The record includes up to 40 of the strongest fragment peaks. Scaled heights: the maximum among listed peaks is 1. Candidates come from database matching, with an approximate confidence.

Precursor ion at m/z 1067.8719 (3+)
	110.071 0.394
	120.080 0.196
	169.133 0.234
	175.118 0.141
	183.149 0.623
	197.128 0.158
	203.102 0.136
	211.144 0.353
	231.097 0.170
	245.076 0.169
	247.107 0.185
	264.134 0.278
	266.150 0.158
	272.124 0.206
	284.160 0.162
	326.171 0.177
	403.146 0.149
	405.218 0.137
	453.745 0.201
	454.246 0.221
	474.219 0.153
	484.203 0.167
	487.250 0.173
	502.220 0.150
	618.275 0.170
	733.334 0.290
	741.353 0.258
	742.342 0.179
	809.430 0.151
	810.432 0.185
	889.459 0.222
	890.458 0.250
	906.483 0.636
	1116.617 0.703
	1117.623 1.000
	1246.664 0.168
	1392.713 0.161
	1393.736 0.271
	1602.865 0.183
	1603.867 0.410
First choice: QYIDEDHTLHFTVPIFEPLPPQYFVR (confidence 0.90)
Elemental formula: C153H217N35O41
Calculated mass: 3200.5971 Da
Error: -1.0 ppm
Bonds covered: 6 of 25
Residues whose order the peaks leave open: Q1-I3, D4-V13, P14-E17, P18-L19, P21-V25
Ions assigned: [(110.071, "imm. H"), (120.080, "imm. F"), (175.118, "y1"), (264.134, "a2"), (405.218, "b3"), (453.745, "y7^2"), (454.246, "y7^2 iso1"), (618.275, "b10-NH3^2"), (809.430, "y6"), (889.459, "y7-NH3"), (890.458, "y7-NH3 iso1"), (906.483, "y7"), (1116.617, "y9"), (1602.865, "y13")]

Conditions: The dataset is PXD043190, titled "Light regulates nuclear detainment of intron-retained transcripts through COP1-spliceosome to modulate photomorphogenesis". The sample was taken from Arabidopsis thaliana. Protease for the digest: trypsin. Instrument and fragmentation method: Orbitrap Fusion, HCD.